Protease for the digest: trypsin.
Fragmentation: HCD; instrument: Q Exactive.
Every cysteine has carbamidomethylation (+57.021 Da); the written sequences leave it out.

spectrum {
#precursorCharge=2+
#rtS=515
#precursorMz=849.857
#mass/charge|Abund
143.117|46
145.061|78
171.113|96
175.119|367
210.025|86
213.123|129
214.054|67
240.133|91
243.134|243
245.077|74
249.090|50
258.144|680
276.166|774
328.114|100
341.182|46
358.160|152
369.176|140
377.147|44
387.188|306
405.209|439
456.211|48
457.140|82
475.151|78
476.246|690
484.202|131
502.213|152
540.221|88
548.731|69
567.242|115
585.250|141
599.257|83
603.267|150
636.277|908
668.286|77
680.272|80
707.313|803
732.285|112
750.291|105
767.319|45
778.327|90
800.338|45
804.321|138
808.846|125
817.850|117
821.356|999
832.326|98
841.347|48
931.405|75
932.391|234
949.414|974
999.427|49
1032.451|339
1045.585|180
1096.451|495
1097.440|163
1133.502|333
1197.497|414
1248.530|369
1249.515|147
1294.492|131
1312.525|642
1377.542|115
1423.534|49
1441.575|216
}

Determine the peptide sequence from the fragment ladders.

At charge 2+, a precursor m/z of 849.857 gives a neutral mass of 1697.699 Da.

y-ion series, C-terminus onward, starting at 19.018 (water plus a proton):
y1 175.119: +156.101 = R
y2 276.166: +101.047 = T
y3 405.209: +129.043 = E
y4 476.246: +71.037 = A
y5 636.277: +160.031 = C(+57.02)
y6 707.313: +71.036 = A
y7 821.356: +114.043 = N
y8 949.414: +128.058 = Q
y9 1096.451: +147.037 = M(+15.99)
y10 1197.497: +101.046 = T
y11 1312.525: +115.028 = D
y12 1441.575: +129.050 = E
From: last y ion; to: whole peptide (MH+); difference: 257.13 = tentatively A + W, or E + K, or R + T, order unknown

Here is the b series, read from the N-terminus and starting from a proton (1.007):
b2 145.061: +144.054 = tentatively G + S, order unknown
b3 258.144: +113.083 = L/I
b4 387.188: +129.044 = E
b5 502.213: +115.025 = D
b6 603.267: +101.054 = T
b7 750.291: +147.024 = M(+15.99)
b? 1294.492: +544.201 = residues left unassigned
b? 1423.534: +129.042 = E
From the last b ion to the whole peptide (MH+ - H2O): 257.16 = tentatively R + T, order unknown

From these steps alone: <144.054>LEDTM[+15.9949]QNACAETR. L stands for leucine or isoleucine, which have the same mass.

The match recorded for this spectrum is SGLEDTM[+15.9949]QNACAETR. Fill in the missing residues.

SG weighs 144.053, for the gap of 144.054.
Its calculated mass is 1697.698 Da, and the precursor gives 1697.699.

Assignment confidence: near certain
What each peak is: 143.117 is int(GL-CO) | 145.061 is b2 | 171.113 is int(GL) | 175.119 is y1 | 240.133 is b3-H2O | 243.134 is int(LE) | 245.077 is int(ED) | 249.090 is int(TM[+15.9949]) | 258.144 is b3 | 276.166 is y2 | 358.160 is int(LED) | 369.176 is b4-H2O | 377.147 is int(TM[+15.9949]Q) | 387.188 is b4 | 405.209 is y3 | 476.246 is y4 | 484.202 is b5-H2O | 502.213 is b5 | 540.221 is y9-NH3++ | 548.731 is y9++ | 585.250 is b6-H2O | 599.257 is y10++ | 603.267 is b6 | 636.277 is y5 | 707.313 is y6 | 732.285 is b7-H2O | 750.291 is b7 | 821.356 is y7 | 841.347 is prec-NH3++ | 931.405 is y8-H2O | 932.391 is y8-NH3 | 949.414 is y8 | 1032.451 is y9-CH4SO | 1096.451 is y9 | 1133.502 is y10-CH4SO | 1197.497 is y10 | 1248.530 is y11-CH4SO | 1294.492 is b12 | 1312.525 is y11 | 1423.534 is b13 | 1441.575 is y12